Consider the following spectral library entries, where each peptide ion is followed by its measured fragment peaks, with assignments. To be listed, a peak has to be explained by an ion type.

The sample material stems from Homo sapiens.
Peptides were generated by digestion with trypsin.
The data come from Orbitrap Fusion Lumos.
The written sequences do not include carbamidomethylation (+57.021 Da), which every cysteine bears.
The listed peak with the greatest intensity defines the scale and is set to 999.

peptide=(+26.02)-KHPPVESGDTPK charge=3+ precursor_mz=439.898
110.07 <64> (Imm-H) | 127.12 <49> (a1) | 129.10 <153> (y1-H2O)
130.09 <60> (y1-NH3) | 147.11 <117> (y1) | 155.12 <106> (b1)
169.13 <73> (int(PV-CO)) | 197.13 <58> (int(PV)) | 226.16 <153> (y2-H2O)
235.13 <78> (b4-NH3 2+) | 243.64 <173> (b4 2+) | 244.17 <657> (y2)
274.17 <39> (b2-H2O) | 275.15 <416> (b2-NH3) | 284.67 <85> (b5-NH3 2+)
292.18 <269> (b2) | 302.65 <123> (y6 2+) | 345.21 <210> (y3)
349.19 <76> (b6-NH3 2+) | 357.70 <69> (b6 2+) | 372.20 <250> (b3-NH3)
389.23 <132> (b3) | 423.22 <145> (int(PPVE)) | 460.24 <48> (y4)
465.23 <92> (y9 2+) | 486.28 <93> (b4) | 499.25 <71> (y5-H2O)
504.75 <79> (y10-H2O 2+) | 510.26 <40> (int(PPVES)) | 513.76 <363> (y10 2+)
517.26 <388> (y5) | 568.32 <199> (b5-NH3) | 585.35 <121> (b5)
604.29 <957> (y6) | 697.37 <62> (b6-NH3) | 715.33 <375> (y7-H2O)
733.34 <999> (y7) | 832.41 <151> (y8) | 929.46 <111> (y9)
Chance of being right: 90%